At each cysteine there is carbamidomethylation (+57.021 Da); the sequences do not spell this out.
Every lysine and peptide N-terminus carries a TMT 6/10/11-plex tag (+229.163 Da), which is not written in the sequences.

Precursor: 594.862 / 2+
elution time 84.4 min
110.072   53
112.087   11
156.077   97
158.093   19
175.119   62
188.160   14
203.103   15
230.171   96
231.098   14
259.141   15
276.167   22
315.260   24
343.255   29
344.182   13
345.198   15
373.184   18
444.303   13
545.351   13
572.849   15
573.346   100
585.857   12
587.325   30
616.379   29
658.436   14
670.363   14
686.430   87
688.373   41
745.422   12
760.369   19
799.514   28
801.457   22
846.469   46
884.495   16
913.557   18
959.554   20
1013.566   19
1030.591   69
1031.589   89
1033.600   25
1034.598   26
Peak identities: y1 +R (175.119), y2 +T (276.167), y5 +IIN (616.379), y6 +E (745.422), y7 +T (846.469), b1 +L (343.255), b2 +T (444.303), b3 +E (573.346), b4 +I (686.430), b5 +I (799.514), b6 +N (913.557), y1-NH3 (158.093), y2-NH3 (259.141), y3-NH3 (373.184), a1 (315.260), a3 (545.351), a4 (658.436), parent-H2O 2+ (585.857), internal-TE-CO (203.103), internal-TE (231.098), internal-TEI (344.182), immonium R-NH3 (112.087), intact tag (230.171)
Assignment: LTEIINTR 99%
Modifications: only the fixed ones
Theoretical neutral mass: 1187.7077 Da
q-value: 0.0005
Source protein: Glycerol-3-phosphate dehydrogenase [NAD(+)] 1 (GPD1, Q00055)
Residues: 82-89

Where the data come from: Sample origin: Saccharomyces cerevisiae. Sample conditions: strain: BY4743 (diploid); material: isolated nuclei. The protease here was trypsin. Instrument for these spectra: Q Exactive.